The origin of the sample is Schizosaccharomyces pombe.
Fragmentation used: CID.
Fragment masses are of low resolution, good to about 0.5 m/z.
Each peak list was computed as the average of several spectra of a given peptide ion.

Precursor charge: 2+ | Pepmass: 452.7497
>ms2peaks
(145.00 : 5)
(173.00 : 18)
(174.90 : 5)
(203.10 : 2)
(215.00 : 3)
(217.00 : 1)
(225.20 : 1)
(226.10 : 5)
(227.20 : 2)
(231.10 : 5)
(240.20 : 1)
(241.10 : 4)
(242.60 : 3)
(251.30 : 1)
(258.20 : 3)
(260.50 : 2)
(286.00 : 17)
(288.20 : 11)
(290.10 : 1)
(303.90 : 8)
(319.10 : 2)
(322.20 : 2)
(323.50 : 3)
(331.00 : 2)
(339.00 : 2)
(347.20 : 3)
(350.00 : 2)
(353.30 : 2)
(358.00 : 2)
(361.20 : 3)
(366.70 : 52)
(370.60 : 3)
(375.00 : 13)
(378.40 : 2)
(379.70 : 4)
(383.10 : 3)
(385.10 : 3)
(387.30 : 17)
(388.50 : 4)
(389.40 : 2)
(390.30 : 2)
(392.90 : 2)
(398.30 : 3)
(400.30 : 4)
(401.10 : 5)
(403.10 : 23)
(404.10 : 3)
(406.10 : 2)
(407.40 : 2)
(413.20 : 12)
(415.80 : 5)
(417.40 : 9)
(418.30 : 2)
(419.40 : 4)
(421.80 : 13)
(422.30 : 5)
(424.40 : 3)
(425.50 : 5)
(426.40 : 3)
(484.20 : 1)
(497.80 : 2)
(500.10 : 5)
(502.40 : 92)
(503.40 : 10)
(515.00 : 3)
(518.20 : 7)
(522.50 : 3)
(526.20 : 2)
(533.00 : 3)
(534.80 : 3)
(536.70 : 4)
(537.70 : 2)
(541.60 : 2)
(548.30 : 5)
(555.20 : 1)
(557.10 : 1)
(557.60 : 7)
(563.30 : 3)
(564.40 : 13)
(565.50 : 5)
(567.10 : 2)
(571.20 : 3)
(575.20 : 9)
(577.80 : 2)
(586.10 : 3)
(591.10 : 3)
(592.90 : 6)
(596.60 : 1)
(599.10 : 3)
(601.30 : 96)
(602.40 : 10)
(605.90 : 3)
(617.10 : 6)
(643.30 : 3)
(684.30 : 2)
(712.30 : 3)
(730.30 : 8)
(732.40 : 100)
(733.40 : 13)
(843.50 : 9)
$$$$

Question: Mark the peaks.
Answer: y2 = 288.20, y3 = 387.30, y4 = 502.40, y5 = 601.30, y6 = 732.40, y6(2+) = 366.70, y7(2+) = 417.40, b2 = 173.00, b3 = 303.90, b4 = 403.10, b5 = 518.20, b6 = 617.10, b7 = 730.30, b3-H2O = 286.00, b4-H2O = 385.10, b5-H2O = 500.10, b7-H2O = 712.30, a2 = 145.00, b4 M+1 = 404.10, y4 M+1 = 503.40, y5 M+1 = 602.40, y6 M+1 = 733.40

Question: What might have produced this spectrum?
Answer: ATMVDVLR - near certain, 99%